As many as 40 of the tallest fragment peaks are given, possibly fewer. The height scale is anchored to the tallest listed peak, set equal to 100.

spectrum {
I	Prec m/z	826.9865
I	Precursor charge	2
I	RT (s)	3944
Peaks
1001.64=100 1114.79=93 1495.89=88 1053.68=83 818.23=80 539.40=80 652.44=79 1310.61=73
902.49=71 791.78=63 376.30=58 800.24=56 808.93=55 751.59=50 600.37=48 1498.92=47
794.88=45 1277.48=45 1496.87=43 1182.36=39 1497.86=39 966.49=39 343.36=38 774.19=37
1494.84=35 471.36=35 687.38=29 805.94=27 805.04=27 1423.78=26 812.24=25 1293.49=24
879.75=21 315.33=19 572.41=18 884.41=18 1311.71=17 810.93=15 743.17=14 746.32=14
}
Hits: {"(tmt)-IQESSQVLYK(tmt)": "very strong"}
PTMs: a TMT 6/10/11-plex tag on the N-terminus and a TMT 6/10/11-plex tag on K10; Monoisotopic mass: 1651.9551 Da; Mass error: +2.0 ppm; Matched intensity: 59%; Source protein: tRNA (32-2'-O)-methyltransferase regulator THADA (THADA, Q6YHU6); Organism: Homo sapiens; Observed mass: 1651.958 Da; Order taken from the database: none
Annotated peaks: 315.33 -> a1; 343.36 -> b1; 376.30 -> y1; 471.36 -> b2; 539.40 -> y2; 572.41 -> a3; 600.37 -> b3; 652.44 -> y3; 687.38 -> b4; 746.32 -> a5; 751.59 -> y4; 818.23 -> precursor-H2O²⁺; 879.75 -> y5; 884.41 -> b6-H2O; 902.49 -> b6; 966.49 -> y6; 1001.64 -> b7; 1053.68 -> y7; 1114.79 -> b8; 1310.61 -> y9; 1311.71 -> y9 13C

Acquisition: The origin of the sample is Homo sapiens. Experimental condition: run type: fraction series; material: hiPSC-derived pancreatic endocrine cells and adult pancreatic islets (mixed in TMT pool); extract: basic pH reversed-phase peptide fraction. The proteins had been digested by trypsin. The mass spectrometer used was Orbitrap Fusion, with CID as the fragmentation method. Fragment tolerance: 0.5 m/z.